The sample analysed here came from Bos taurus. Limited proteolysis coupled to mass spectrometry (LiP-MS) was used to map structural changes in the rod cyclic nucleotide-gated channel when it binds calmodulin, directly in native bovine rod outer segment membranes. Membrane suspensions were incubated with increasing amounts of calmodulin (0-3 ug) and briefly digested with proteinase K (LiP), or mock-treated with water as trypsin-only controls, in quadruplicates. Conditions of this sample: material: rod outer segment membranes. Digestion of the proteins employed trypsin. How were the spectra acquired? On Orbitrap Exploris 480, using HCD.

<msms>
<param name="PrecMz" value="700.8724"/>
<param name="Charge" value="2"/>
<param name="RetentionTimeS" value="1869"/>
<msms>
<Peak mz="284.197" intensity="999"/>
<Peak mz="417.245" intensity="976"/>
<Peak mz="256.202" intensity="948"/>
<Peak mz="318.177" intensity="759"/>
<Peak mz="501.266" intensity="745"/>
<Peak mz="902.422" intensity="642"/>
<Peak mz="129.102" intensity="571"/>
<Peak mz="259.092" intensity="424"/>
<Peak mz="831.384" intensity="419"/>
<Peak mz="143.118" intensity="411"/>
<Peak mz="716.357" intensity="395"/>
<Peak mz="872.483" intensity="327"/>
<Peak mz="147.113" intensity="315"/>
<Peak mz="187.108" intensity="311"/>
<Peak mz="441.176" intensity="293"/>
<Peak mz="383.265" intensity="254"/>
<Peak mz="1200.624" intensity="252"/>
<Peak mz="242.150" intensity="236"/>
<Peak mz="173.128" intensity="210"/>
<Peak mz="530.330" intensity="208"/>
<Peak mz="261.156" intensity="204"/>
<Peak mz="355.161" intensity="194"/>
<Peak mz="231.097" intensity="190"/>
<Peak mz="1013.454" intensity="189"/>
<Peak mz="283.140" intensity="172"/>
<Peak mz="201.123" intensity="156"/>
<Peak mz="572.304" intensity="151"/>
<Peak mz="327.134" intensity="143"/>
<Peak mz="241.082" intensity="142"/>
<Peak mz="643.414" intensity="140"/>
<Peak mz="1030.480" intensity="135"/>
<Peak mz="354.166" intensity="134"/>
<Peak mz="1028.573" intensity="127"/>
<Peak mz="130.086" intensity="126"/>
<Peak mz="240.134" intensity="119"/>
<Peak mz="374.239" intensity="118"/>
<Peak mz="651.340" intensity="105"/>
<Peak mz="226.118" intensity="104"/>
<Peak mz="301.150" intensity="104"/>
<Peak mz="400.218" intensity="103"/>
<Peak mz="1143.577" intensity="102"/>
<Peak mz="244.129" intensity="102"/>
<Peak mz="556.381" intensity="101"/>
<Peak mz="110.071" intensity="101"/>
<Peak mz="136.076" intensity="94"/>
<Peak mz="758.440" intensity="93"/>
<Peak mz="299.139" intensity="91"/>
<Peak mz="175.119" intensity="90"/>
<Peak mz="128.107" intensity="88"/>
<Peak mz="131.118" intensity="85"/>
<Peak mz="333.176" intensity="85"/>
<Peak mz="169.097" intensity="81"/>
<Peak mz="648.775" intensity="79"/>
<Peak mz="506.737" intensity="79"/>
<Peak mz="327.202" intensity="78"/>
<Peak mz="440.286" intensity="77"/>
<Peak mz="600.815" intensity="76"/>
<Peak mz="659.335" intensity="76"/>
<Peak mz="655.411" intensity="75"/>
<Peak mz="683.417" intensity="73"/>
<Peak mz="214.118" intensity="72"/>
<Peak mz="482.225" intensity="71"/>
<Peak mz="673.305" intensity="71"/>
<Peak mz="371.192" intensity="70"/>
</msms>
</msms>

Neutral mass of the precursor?
1399.730 Da, the result of (m/z minus 1.00728) times 2.

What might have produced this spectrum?
  VTGDGVNDSPALKK - near certain

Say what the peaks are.
129.102 (y(1)-H2O) | 130.086 (y(1)-NH3) | 147.113 (y(1)) | 173.128 (a(2)) | 201.123 (b(2)) | 240.134 (b(3)-H2O) | 355.161 (b(4)-H2O) | 556.381 (y(5)) | 572.304 (y(11)^2+) | 600.815 (y(12)^2+) | 643.414 (y(6)) | 651.340 (y(13)^2+) | 758.440 (y(7)) | 872.483 (y(8)) | 1013.454 (b(11)) | 1028.573 (y(10)) | 1200.624 (y(12))

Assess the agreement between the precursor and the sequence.
With a calculated m/z of 700.8726, the error comes to -0.3 ppm.